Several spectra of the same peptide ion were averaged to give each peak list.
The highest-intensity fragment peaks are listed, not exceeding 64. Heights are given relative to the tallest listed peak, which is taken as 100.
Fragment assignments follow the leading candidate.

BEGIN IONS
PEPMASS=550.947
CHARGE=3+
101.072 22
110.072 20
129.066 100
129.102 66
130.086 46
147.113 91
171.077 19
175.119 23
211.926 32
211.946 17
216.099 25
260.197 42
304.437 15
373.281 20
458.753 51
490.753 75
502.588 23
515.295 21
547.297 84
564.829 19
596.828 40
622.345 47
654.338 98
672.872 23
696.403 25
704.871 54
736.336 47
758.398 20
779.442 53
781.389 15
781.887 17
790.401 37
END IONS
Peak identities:
a_2+	101.072
immonium H	110.072
b_2+	129.066
y_1-H2O+	129.102
y_1-NH3+	130.086
y_1+	147.113
int NT	216.099
y_2+	260.197
y_3+	373.281
y_8-CH4SO++	458.753
y_8++	490.753
y_9-CH4SO++	515.295
y_9++	547.297
y_10-CH4SO++	564.829
y_10++	596.828
y_11-CH4SO++	622.345
y_11++	654.338
y_12-CH4SO++	672.872
y_6+	696.403
y_12++	704.871
y_14-CH4SO++	758.398
y_7-CH4SO+	779.442
y_14-H2O++	781.389
y_14-NH3++	781.887
y_14++	790.401
Putative peptide: AGNTN[Deamidated]VIHM[Oxidation]HGELLK
Confidence: 0.95
Modifications: deamidation on N5 and oxidation on M9
Formula: C70H115N21O23S
Calculated monoisotopic mass: 1649.8195 Da
Share of listed intensity explained: 86%
Backbone bonds with an ion: 11 of 14
Source protein: NAD-dependent protein deacylase (cobB, P75960)
Order not shown by the fragments: H8-M9, H10-E12

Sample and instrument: The sample was obtained from Escherichia coli. Fragmentation mode: HCD.